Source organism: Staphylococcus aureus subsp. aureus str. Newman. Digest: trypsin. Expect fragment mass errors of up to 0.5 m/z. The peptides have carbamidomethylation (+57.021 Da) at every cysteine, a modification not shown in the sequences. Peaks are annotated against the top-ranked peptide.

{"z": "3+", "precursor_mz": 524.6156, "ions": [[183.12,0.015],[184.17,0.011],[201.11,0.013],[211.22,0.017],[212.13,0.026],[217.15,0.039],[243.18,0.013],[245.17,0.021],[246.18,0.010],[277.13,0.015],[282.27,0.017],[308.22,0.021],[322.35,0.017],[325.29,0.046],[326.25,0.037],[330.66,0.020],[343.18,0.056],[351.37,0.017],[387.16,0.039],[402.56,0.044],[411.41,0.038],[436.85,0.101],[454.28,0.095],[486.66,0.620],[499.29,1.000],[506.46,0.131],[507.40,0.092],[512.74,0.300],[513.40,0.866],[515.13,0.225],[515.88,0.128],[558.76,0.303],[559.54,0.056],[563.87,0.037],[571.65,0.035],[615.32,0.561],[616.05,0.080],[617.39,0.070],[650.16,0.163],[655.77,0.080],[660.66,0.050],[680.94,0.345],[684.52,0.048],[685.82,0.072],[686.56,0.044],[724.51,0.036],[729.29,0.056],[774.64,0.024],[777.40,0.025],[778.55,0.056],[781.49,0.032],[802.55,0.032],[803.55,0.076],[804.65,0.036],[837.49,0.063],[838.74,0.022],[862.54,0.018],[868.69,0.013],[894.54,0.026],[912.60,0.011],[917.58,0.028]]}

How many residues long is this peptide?
13 amino acid residues.

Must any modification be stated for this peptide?
Yes, the peptide bears a heavy SILAC label on K11 and a heavy SILAC label on R13.

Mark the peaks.
y6 2+ (387.16), y7 2+ +V (436.85), y9 2+ +DE (558.76), y10 2+ +I (615.32), y11 2+ +M (680.94), y11 3+ (454.28), y12 3+ +P (486.66), b2 +NP (212.13), b3 +M (343.18)

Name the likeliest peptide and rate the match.
1) NPMIDEVINQK(+8.01)PR(+10.01): 99%

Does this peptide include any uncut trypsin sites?
Zero missed sites.

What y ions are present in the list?
y6, y7, y9, y10, y11 and y12.

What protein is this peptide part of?
Ribosome biogenesis GTPase A (NWMN_1153, A0A0H3KCE7), residues 41 to 53.

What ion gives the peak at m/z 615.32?
The peak at m/z 615.32 is y10 2+: the last 10 residues (IDEVINQKPR), charge 2+.